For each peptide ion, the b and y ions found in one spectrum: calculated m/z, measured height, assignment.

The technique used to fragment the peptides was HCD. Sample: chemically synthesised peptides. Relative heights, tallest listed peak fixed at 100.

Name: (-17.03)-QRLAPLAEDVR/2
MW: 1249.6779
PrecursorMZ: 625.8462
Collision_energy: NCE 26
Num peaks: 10
175.12 4 y1
268.14 6 b2
274.19 100 y2
389.21 2 y3
400.22 2 y7(2+)
452.26 1 b4
799.43 2 y7
862.48 1 b8
977.51 32 b9
983.55 2 y9

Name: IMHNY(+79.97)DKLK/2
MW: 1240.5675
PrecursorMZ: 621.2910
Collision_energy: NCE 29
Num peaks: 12
147.11 19 y1
260.20 8 y2
382.19 25 b3
388.29 12 y3
491.70 12 b7(2+)
499.23 100 y7(2+)
564.75 45 y8(2+)
854.29 15 b6
860.39 40 y6
982.39 11 b7
997.45 38 y7
1095.47 14 b8

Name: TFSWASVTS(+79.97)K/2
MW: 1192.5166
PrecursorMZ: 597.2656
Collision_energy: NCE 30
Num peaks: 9
147.11 17 y1
249.12 81 b2
314.11 10 y2
336.16 24 b3
415.16 8 y3
601.26 32 y5
672.30 44 y6
858.38 31 y7
945.41 100 y8

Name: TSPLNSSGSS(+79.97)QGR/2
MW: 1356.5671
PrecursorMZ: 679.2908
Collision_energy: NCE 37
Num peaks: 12
175.12 48 y1
189.09 46 b2
232.14 44 y2
360.20 70 y3
399.22 13 b4
585.25 44 y11(2+)
671.25 40 y6
758.28 68 y7
831.38 74 b9
845.31 84 y8
959.36 100 y9
1169.49 16 y11

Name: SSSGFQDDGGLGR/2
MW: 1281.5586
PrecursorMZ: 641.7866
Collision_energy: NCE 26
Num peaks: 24
175.07 16 b2
175.12 5 y1
232.14 23 y2
262.10 2 b3
319.12 8 b4
345.22 5 y3
402.25 8 y4
409.19 10 y8(2+)
459.27 26 y5
466.19 14 b5
482.73 16 y9(2+)
511.24 6 y10(2+)
554.75 53 y11(2+)
574.29 30 y6
594.25 5 b6
598.27 11 y12(2+)
689.32 81 y7
709.28 4 b7
817.38 100 y8
824.31 3 b8
964.45 31 y9
1021.47 46 y10
1051.43 2 b11
1108.50 24 y11

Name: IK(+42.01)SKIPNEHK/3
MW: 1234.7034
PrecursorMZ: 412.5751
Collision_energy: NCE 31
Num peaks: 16
147.11 18 y1
207.11 10 y3(2+)
250.17 14 b4(2+)
284.17 24 y2
284.20 3 b2
312.66 15 y5(2+)
371.23 10 b3
413.21 10 y3
476.76 5 y8(2+)
499.32 36 b4
527.26 15 y4
561.82 11 y9(2+)
612.41 4 b5
624.31 100 y5
737.39 10 y6
865.49 2 y7

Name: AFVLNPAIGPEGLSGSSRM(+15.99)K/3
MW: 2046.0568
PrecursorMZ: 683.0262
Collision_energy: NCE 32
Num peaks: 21
147.11 1 y1
219.11 66 b2
318.18 45 b3
431.27 4 b4
545.31 2 b5
582.79 5 y11(2+)
611.30 27 y12(2+)
667.84 21 y13(2+)
681.33 6 y6
703.36 8 y14(2+)
751.89 100 y15(2+)
768.37 15 y7
808.91 22 y16(2+)
865.45 13 y17(2+)
877.47 6 b18(2+)
881.45 3 y8
914.98 7 y18(2+)
938.47 7 y9
1164.57 11 y11
1221.59 27 y12
1334.67 5 y13

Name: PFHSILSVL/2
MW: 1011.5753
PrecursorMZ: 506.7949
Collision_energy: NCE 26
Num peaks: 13
132.10 90 y1
231.17 55 y2
318.20 12 y3
348.20 9 b6(2+)
382.19 5 b3
391.71 36 b7(2+)
431.29 4 y4
441.25 13 b8(2+)
469.22 10 b4
582.30 24 b5
695.39 44 b6
782.42 100 b7
881.49 13 b8

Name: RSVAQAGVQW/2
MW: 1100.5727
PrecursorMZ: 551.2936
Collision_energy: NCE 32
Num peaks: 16
205.10 49 y1
244.14 1 b2
271.66 9 b5(2+)
307.17 26 b6(2+)
333.16 24 y2
335.69 29 b7(2+)
343.21 4 b3
385.22 4 b8(2+)
414.25 10 b4
432.22 1 y3
542.30 36 b5
560.28 1 y5
613.34 21 b6
670.36 100 b7
769.43 85 b8
897.49 69 b9

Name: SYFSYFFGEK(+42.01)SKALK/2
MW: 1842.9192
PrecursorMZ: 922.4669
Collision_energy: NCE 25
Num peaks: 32
147.11 13 y1
251.10 28 b2
260.20 14 y2
331.23 18 y3
398.17 24 b3
459.33 7 y4
485.20 11 b4
546.36 13 y5
598.84 6 y10(2+)
648.27 6 b5
680.37 18 y11(2+)
716.47 13 y6
723.89 41 y12(2+)
757.35 3 b12(2+)
792.87 11 b13(2+)
795.33 11 b6
797.42 100 y13(2+)
845.51 7 y7
849.41 2 b14(2+)
878.95 7 y14(2+)
902.53 73 y8
942.40 7 b7
1049.60 64 y9
1196.67 76 y10
1298.57 2 b10
1359.73 25 y11
1385.60 2 b11
1446.76 25 y12
1513.70 2 b12
1584.74 11 b13
1593.83 10 y13
1697.82 14 b14

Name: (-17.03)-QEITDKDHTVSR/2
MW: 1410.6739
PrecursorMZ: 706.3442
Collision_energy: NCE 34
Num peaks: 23
175.12 24 y1
241.08 9 b2
262.15 25 y2
354.17 18 b3
357.68 4 y6(2+)
361.22 21 y3
421.73 50 y7(2+)
455.21 17 b4
462.27 40 y4
479.24 20 y8(2+)
526.24 3 b9(2+)
529.76 50 y9(2+)
586.31 25 y10(2+)
599.33 100 y5
698.34 6 b6
714.35 74 y6
813.36 23 b7
842.45 35 y7
950.42 7 b8
957.47 39 y8
1051.47 3 b9
1058.52 36 y9
1150.54 4 b10

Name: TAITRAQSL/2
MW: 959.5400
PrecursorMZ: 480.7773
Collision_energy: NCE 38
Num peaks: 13
132.10 14 y1
173.09 47 b2
219.13 14 y2
286.18 2 b3
347.19 2 y3
543.32 8 b5
574.33 12 y5
614.36 5 b6
675.38 100 y6
742.42 8 b7
788.46 94 y7
829.45 2 b8
859.50 20 y8

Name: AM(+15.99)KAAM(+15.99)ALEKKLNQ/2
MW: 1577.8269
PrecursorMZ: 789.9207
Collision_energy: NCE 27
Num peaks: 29
147.08 20 y1
219.08 33 b2
261.12 59 y2
347.17 25 b3
374.20 23 y3
418.21 36 b4
489.25 33 b5
502.30 44 y4
603.32 20 b11(2+)
616.84 9 y11(2+)
630.39 44 y5
636.28 12 b6
659.86 56 b12(2+)
680.88 88 y12(2+)
707.32 11 b7
716.89 100 b13(2+)
754.40 8 y13(2+)
759.44 38 y6
820.41 16 b8
872.52 25 y7
943.56 33 y8
949.45 16 b9
1077.54 14 b10
1090.59 25 y9
1161.63 45 y10
1205.64 17 b11
1232.67 36 y11
1318.72 22 b12
1360.76 12 y12

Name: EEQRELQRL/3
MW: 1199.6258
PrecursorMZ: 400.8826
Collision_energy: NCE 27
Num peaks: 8
132.10 15 y1
288.20 12 y2
407.75 57 y6(2+)
416.26 100 y3
471.78 67 y7(2+)
529.35 23 y4
536.30 27 y8(2+)
658.39 11 y5